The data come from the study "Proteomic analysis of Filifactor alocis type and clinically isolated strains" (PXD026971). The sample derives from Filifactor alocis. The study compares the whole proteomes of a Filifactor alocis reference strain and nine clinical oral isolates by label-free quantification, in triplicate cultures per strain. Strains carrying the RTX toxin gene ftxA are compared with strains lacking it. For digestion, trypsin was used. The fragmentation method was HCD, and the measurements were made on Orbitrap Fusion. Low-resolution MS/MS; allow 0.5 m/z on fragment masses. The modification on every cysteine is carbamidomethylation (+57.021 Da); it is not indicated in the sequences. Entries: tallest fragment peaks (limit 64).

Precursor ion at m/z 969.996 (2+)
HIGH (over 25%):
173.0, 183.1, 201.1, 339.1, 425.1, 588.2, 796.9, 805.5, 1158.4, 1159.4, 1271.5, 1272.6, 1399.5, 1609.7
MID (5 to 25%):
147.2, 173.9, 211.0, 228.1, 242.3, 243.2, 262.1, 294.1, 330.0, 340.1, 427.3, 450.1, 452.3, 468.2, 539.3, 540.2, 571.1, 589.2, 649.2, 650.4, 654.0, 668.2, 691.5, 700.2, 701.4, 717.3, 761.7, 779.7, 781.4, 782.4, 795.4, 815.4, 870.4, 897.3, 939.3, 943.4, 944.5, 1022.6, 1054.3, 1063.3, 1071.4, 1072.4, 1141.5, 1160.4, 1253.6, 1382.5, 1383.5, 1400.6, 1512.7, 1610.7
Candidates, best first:
* SLEPIQISQQNLYYDK (confidence 0.99)
Calculated mass: 1937.9735 Da
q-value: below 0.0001
Source protein: YoaR-like putative peptidoglycan binding domain-containing protein (HMPREF0389_00411, D6GS55)
Position in protein: 120-135
Neutral mass: 1937.977 Da
Order taken from the database: S1-L2, N11-L12
Peak annotations: y1+ (147.2); a2+ (173.0); b2-H2O+ (183.1); b2+ (201.1); y2+ (262.1); b3+ (330.0); y3+ (425.1); b4+ (427.3); b5+ (540.2); y4+ (588.2); y4+ isotope (589.2); b6-H2O+ (650.4); b6+ (668.2); y11-H2O++ (691.5); y11++ (700.2); b7+ (781.4); b7+ isotope (782.4); y13++ (805.5); y6+ (815.4); y7+ (943.4); y8+ (1071.4); y8+ isotope (1072.4); y9-NH3+ (1141.5); y9+ (1158.4); y9+ isotope (1159.4); y10-H2O+ (1253.6); y10+ (1271.5); y10+ isotope (1272.6); y11-NH3+ (1382.5); y11-NH3+ isotope (1383.5); y11+ (1399.5); y11+ isotope (1400.6); y12+ (1512.7); y13+ (1609.7); y13+ isotope (1610.7)